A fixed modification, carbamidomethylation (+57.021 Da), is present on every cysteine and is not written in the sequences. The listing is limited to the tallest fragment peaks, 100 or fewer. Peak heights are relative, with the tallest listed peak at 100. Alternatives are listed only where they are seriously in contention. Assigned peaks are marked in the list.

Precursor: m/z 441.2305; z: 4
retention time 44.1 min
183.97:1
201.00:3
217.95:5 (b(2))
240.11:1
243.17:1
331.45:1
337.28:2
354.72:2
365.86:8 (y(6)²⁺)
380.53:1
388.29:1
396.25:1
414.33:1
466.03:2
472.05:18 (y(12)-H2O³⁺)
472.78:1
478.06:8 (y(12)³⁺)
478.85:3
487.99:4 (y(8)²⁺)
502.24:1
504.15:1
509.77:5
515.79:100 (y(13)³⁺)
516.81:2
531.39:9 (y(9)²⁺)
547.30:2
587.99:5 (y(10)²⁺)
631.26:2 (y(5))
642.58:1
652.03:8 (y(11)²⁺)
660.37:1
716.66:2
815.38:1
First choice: GCIEKLSEDVEQVKK [firm]
Theoretical neutral mass: 1760.8979 Da
Error: -2.8 ppm
Share of listed intensity explained: 80%
Residues the ladder does not order: G1-C2, E8-D9, E11-K15

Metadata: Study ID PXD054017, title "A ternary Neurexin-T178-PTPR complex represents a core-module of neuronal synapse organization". Species listed for the study: Mus musculus and Rattus norvegicus. Experimental condition: material: brain membrane fraction; treatment: affinity purification with anti-GBRA1; method: Orbitrap Elite, CID top10. The proteins had been digested by trypsin. Fragments were measured at unit resolution, so match them within 0.5 m/z.